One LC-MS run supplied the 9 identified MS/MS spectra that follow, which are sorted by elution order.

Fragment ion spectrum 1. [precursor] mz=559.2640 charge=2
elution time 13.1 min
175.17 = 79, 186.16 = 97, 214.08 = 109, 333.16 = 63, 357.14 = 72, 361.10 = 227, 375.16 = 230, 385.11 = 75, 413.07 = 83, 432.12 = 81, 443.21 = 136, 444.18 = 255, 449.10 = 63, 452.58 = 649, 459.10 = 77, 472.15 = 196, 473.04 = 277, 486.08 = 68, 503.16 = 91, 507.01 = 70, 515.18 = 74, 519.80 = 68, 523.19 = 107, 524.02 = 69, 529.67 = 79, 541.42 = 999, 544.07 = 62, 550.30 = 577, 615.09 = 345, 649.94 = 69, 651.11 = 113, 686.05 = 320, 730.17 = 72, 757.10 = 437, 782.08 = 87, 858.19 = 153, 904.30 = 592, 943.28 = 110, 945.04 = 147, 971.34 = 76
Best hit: NVFAAGDMHR
Confidence: secure, 99%
Modifications: none; Mass error: -0.0 ppm; Intensity explained: 55%; Bonds covered: 6 of 9
Peak assignments: [(175.17, "y1"), (186.16, "a2"), (214.08, "b2"), (333.16, "a3"), (361.10, "b3"), (432.12, "b4"), (443.21, "y3"), (452.58, "y8++"), (472.15, "b9++"), (486.08, "b5-NH3"), (503.16, "b5"), (550.30, "precursor-H2O++"), (615.09, "y5"), (686.05, "y6"), (757.10, "y7"), (904.30, "y8"), (943.28, "b9")]

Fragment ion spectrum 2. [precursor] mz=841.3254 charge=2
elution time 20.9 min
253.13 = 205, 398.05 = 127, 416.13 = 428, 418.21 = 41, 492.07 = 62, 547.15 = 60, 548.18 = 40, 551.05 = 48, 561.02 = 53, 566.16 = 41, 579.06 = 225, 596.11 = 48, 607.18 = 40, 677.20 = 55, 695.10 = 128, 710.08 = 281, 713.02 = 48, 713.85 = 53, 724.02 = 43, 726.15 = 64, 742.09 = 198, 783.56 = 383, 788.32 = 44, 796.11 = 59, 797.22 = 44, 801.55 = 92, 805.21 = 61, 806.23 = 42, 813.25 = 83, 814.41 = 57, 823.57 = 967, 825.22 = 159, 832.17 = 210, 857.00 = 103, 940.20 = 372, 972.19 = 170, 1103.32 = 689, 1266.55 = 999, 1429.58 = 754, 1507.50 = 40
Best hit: DHYYYDDYENER
Confidence: secure, 99%
Modifications: none; Mass error: +2.0 ppm; Intensity explained: 73%; Bonds covered: 10 of 11
Peak assignments: [(253.13, "b2"), (398.05, "b3-H2O"), (416.13, "b3"), (418.21, "y3"), (547.15, "y4"), (551.05, "a4"), (561.02, "b4-H2O"), (579.06, "b4"), (710.08, "y5"), (724.02, "b5-H2O"), (742.09, "b5"), (783.56, "y11++"), (825.22, "y6"), (832.17, "precursor-H2O++"), (857.00, "b6"), (940.20, "y7"), (972.19, "b7"), (1103.32, "y8"), (1266.55, "y9"), (1429.58, "y10"), (1507.50, "b11")]

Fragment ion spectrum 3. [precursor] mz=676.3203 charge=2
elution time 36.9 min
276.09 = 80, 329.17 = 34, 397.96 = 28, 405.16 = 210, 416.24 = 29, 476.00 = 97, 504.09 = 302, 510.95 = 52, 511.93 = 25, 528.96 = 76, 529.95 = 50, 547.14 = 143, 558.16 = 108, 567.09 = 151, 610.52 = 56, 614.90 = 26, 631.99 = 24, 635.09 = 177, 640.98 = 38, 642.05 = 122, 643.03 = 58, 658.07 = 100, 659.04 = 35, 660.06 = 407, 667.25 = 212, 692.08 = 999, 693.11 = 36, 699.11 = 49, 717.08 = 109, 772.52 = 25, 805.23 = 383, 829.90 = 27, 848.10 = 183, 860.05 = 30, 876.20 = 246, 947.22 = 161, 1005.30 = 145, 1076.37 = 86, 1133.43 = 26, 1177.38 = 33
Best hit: MSQEALGMVETR
Confidence: secure, 99%
Modifications: none; Mass error: -0.8 ppm; Intensity explained: 89%; Bonds covered: 11 of 11
Peak assignments: [(276.09, "y2"), (405.16, "y3"), (476.00, "b4"), (504.09, "y4"), (528.96, "b5-H2O"), (547.14, "b5"), (558.16, "y10-H2O++"), (567.09, "y10++"), (610.52, "y11++"), (635.09, "y5"), (642.05, "b6-H2O"), (660.06, "b6"), (667.25, "precursor-H2O++"), (692.08, "y6"), (693.11, "y6 M+1"), (699.11, "b7-H2O"), (717.08, "b7"), (805.23, "y7"), (848.10, "b8"), (876.20, "y8"), (947.22, "b9"), (1005.30, "y9"), (1076.37, "b10"), (1133.43, "y10"), (1177.38, "b11")]

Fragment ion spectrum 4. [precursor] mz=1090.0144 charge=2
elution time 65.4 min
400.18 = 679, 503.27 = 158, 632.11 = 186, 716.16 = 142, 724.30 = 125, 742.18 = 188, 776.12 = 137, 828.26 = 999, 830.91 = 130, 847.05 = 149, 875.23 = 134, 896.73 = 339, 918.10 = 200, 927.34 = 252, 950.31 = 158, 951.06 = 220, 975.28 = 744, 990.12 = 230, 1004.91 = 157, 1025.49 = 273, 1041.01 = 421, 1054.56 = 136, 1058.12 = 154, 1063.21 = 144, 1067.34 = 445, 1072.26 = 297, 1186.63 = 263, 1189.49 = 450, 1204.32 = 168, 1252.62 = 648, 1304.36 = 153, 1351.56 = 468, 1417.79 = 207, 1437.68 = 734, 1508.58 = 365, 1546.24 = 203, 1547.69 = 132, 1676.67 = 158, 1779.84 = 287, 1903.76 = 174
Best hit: AEIEDLAGQYNM(ox)PVEQVEK
Confidence: secure, 99%
Modifications: oxidation on M12; Mass error: -0.4 ppm; Intensity explained: 53%; Bonds covered: 10 of 18
Peak assignments: [(503.27, "y4"), (632.11, "y5"), (724.30, "b7-H2O"), (742.18, "b7"), (828.26, "y7"), (927.34, "b9"), (975.28, "y8"), (990.12, "y17++"), (1054.56, "y18++"), (1072.26, "b10-H2O or y9-NH3"), (1204.32, "b11"), (1252.62, "y10"), (1351.56, "b12"), (1437.68, "y12"), (1508.58, "y13"), (1547.69, "b14"), (1676.67, "b15"), (1903.76, "b17")]

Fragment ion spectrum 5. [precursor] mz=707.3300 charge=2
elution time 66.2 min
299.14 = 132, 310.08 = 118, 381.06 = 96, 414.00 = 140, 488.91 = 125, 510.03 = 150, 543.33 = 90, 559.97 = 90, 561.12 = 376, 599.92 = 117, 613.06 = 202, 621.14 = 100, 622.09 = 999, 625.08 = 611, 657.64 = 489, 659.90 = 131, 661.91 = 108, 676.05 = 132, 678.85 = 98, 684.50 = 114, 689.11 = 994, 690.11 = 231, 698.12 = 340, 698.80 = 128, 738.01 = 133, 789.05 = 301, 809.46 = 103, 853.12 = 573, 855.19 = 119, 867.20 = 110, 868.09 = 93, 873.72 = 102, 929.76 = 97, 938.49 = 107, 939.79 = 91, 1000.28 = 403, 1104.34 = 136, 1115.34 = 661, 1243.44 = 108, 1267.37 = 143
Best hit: GLQDFDIDEAYK
Confidence: secure, 99%
Modifications: none; Mass error: -0.4 ppm; Intensity explained: 61%; Bonds covered: 11 of 11
Peak assignments: [(299.14, "b3"), (310.08, "y2"), (381.06, "y3"), (414.00, "b4"), (510.03, "y4"), (561.12, "b5"), (613.06, "y10-H2O++"), (622.09, "y10++"), (625.08, "y5"), (676.05, "b6"), (678.85, "y11++"), (698.12, "precursor-H2O++"), (789.05, "b7"), (853.12, "y7"), (1000.28, "y8"), (1104.34, "b10"), (1115.34, "y9"), (1243.44, "y10"), (1267.37, "b11")]

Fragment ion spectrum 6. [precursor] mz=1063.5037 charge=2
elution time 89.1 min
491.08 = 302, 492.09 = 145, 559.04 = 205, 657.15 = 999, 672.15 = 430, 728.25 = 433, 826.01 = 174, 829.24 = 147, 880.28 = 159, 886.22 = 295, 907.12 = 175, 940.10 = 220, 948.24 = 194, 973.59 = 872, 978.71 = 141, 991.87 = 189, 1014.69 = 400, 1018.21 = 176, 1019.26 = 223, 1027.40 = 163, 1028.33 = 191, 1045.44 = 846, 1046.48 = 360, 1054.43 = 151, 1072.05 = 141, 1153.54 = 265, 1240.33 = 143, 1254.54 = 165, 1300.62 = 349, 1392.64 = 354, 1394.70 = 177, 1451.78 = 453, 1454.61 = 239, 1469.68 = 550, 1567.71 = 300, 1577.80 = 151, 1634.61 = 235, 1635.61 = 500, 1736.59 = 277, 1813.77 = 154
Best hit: GGVVC(nem)GDLC(nem)VSGTAPAVNTR
Confidence: probable, 90%
Modifications: N-ethylmaleimide on C5 and N-ethylmaleimide on C9; Mass error: -0.2 ppm; Intensity explained: 39%; Bonds covered: 8 of 19; Protein: Keratin, type II cuticular Hb6 (Krt86, P97861); Residues: 433-452
Peak assignments: [(657.15, "y6"), (728.25, "y7"), (826.01, "b8"), (829.24, "y8"), (886.22, "y9"), (973.59, "y10"), (1153.54, "b10"), (1240.33, "b11"), (1300.62, "y12"), (1469.68, "b14"), (1736.59, "b17"), (1813.77, "y16")]

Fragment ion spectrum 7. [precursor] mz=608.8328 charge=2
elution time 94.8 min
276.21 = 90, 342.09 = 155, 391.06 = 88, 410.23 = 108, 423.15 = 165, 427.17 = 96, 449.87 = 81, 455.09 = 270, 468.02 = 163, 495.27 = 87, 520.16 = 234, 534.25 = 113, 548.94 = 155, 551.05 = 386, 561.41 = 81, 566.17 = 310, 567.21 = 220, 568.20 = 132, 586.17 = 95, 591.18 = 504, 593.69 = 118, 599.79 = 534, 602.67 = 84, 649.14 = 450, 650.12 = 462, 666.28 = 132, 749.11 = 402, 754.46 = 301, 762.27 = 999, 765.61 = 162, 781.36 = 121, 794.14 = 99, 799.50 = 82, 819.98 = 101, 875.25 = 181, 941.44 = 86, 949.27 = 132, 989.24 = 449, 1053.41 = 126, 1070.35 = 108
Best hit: LNNLLEEMLK
Confidence: secure, 99%
Modifications: none; Mass error: -1.9 ppm; Intensity explained: 44%; Bonds covered: 7 of 9
Peak assignments: [(342.09, "b3"), (391.06, "y3"), (427.17, "a4"), (455.09, "b4"), (495.27, "y8++"), (520.16, "y4"), (599.79, "precursor-H2O++"), (649.14, "y5"), (762.27, "y6"), (875.25, "y7"), (989.24, "y8"), (1053.41, "b9-NH3"), (1070.35, "b9")]

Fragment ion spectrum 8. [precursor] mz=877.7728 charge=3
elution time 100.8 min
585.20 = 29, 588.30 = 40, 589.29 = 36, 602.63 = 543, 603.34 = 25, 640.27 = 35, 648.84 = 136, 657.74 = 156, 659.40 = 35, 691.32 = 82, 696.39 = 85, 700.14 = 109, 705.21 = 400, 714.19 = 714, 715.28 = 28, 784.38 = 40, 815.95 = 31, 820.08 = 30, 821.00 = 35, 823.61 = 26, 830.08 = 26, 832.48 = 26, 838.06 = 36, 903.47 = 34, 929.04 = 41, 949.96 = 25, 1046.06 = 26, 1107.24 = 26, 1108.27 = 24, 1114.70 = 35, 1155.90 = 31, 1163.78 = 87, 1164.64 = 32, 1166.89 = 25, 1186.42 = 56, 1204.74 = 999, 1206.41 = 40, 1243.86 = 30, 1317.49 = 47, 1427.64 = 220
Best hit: GSNHSLELGSGQFIPGFEEQLVGTK
Confidence: probable, 90%
Modifications: none; Mass error: -0.4 ppm; Intensity explained: 76%; Bonds covered: 5 of 24
Peak assignments: [(602.63, "y11++"), (648.84, "b13-H2O++"), (657.74, "b13++"), (659.40, "y12++"), (705.21, "b14-H2O++"), (714.19, "b14++"), (903.47, "y8"), (1114.70, "b21++"), (1163.78, "b22++"), (1204.74, "y11"), (1317.49, "y12"), (1427.64, "b14")]

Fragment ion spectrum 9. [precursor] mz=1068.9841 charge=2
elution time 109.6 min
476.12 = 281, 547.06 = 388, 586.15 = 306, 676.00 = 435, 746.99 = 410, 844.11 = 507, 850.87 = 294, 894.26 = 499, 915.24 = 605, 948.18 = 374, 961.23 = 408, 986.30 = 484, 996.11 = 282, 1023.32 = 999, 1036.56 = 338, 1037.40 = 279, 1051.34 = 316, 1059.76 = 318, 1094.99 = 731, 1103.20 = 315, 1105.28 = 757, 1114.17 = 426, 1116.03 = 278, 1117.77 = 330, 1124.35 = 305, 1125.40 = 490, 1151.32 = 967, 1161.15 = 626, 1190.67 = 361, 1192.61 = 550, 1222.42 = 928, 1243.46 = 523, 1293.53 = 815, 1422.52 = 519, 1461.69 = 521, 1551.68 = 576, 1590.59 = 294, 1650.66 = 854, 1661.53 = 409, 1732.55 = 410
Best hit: M(ox)PEIVEEAAQEFAEAAEEK
Confidence: secure, 98%
Modifications: oxidation on M1; Mass error: -1.5 ppm; Intensity explained: 64%; Bonds covered: 13 of 18
Peak assignments: [(476.12, "y4"), (547.06, "y5"), (586.15, "b5"), (676.00, "y6"), (746.99, "y7"), (844.11, "b7"), (894.26, "y8"), (915.24, "b8"), (986.30, "b9"), (1023.32, "y9"), (1059.76, "precursor-H2O++"), (1114.17, "b10"), (1151.32, "y10"), (1222.42, "y11"), (1243.46, "b11"), (1293.53, "y12"), (1422.52, "y13"), (1461.69, "b13"), (1551.68, "y14"), (1590.59, "b14"), (1650.66, "y15"), (1661.53, "b15"), (1732.55, "b16")]

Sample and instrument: The proteins had been digested by trypsin. Tandem mass spectra were obtained on Orbitrap Fusion Lumos by means of CID fragmentation. The fragment scans are low resolution (about ±0.5 m/z).